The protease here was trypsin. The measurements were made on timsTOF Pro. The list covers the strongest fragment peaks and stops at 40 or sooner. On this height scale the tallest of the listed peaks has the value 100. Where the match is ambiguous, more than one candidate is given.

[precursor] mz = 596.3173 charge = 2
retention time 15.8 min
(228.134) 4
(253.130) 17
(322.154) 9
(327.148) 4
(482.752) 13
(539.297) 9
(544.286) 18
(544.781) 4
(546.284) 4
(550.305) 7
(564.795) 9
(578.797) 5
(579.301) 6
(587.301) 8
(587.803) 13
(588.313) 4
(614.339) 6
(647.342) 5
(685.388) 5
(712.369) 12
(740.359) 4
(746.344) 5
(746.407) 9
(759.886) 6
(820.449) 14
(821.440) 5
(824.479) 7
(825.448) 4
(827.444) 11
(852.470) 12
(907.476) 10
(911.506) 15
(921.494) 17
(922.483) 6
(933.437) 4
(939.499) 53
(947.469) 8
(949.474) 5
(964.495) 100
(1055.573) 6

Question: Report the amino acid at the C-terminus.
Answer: Histidine, symbol H.

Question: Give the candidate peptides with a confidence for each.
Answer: NIGSNRPLSPH - secure, 99%

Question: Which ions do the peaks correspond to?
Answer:
mz,ion
253.130,y2
550.305,y5
820.449,y7
907.476,y8
964.495,y9
482.752,y9²⁺
539.297,y10²⁺
228.134,b2
852.470,b8
939.499,b9
322.154,y3-H2O
947.469,y9-NH3
921.494,b9-H2O
922.483,b9-NH3
824.479,a8
911.506,a9
587.301,prec-H2O²⁺
587.803,prec-NH3²⁺

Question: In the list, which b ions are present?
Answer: b2, b8 and b9.

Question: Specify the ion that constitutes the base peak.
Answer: mz=964.495; ion=y9; description=the last 9 residues (GSNRPLSPH), charge 1+

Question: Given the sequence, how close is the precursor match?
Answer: Calculated m/z 596.3151 implies an error of +3.7 ppm.